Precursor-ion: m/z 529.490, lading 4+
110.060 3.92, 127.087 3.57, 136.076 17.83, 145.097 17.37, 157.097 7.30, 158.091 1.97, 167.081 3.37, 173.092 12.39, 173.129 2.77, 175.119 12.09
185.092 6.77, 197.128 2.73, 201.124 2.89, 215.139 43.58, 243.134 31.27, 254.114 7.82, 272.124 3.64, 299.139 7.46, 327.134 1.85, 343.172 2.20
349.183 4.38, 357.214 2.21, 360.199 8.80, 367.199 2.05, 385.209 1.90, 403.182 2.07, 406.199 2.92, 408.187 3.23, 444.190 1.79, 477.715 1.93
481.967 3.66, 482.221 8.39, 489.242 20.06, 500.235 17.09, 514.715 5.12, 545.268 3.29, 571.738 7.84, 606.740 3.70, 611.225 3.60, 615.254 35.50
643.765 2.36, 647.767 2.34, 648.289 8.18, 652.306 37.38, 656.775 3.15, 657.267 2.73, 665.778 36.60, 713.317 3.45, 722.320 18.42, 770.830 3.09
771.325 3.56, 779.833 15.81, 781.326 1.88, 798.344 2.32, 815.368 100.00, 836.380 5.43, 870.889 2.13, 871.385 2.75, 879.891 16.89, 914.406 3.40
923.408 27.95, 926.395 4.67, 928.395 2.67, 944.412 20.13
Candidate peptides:
* ATPSSLDLTSN(deam)C(cam)SSRSDSKT (0.90)
Modified residues: deamidation on N11 and carbamidomethylation on C12 | Formula: C82H139N25O38S | Matched intensity: 40% | Organism: Homo sapiens | Neutral mass: 2113.931 Da
Explained peaks: a2 = 145.097, b2 = 173.092, int. PSS-H2O = 254.114, int. PSS = 272.124, int. PSSL = 385.209, int. SSLD = 403.182, y12^3+ = 444.190, int. PSSLD = 500.235, y10^2+ = 571.738, y11-NH3^2+ = 606.740, y11^2+ = 615.254, y18^3+ = 648.289, y12-H2O^2+ = 656.775, y12-NH3^2+ = 657.267, y12^2+ = 665.778, y13-H2O^2+ = 713.317, y13^2+ = 722.320, y14-H2O^2+ = 770.830, y14-NH3^2+ = 771.325, y14^2+ = 779.833, y15^2+ = 836.380, y16-H2O^2+ = 870.889, y16-NH3^2+ = 871.385, y16^2+ = 879.891, y17-H2O^2+ = 914.406, y17^2+ = 923.408

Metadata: Sample from Homo sapiens. Fragmentation | HCD.